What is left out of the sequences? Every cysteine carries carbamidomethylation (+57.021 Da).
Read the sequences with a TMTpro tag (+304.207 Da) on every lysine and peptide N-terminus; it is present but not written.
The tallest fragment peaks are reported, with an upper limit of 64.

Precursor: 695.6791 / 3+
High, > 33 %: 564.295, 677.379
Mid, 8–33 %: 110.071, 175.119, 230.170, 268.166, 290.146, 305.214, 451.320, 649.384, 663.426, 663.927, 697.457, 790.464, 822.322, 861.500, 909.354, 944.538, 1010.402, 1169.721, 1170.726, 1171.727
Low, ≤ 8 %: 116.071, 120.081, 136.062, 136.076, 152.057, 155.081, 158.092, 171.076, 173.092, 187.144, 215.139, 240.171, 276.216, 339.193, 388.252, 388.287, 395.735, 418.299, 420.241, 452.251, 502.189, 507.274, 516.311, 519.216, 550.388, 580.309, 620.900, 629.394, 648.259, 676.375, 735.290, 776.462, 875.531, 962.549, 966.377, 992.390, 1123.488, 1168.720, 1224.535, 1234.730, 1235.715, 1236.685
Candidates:
- DSGIIATITSSSENDDR: 0.99
Molecular formula: C78[13C]7H142N22[15N]2O36
Theoretical neutral mass: 2084.0194 Da
Precursor error: -1.9 ppm
Intensity explained: 62%
Taxon: Homo sapiens
Observed mass: 2084.015 Da
Identified fragments:
155.081	AT-H2O internal
158.092	y1-NH3+
173.092	AT internal
175.119	y1+
187.144	TI-CO internal
215.139	TI internal
290.146	y2+
305.214	cleaved tag
420.241	b1+
502.189	y4-NH3+
507.274	b2+
519.216	y4+
564.295	b3+
648.259	y5+
649.384	a4+
677.379	b4+
735.290	y6+
790.464	b5+
822.322	y7+
861.500	b6+
909.354	y8+
944.538	b7-H2O+
962.549	b7+
992.390	y9-H2O+
1010.402	y9+
1123.488	y10+
1224.535	y11+

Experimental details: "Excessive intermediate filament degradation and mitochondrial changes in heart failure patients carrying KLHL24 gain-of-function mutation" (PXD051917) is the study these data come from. Taxonomy: Homo sapiens. Proteolysis: trypsin. Spectra were acquired by HCD fragmentation; the instrument was Orbitrap Exploris 480.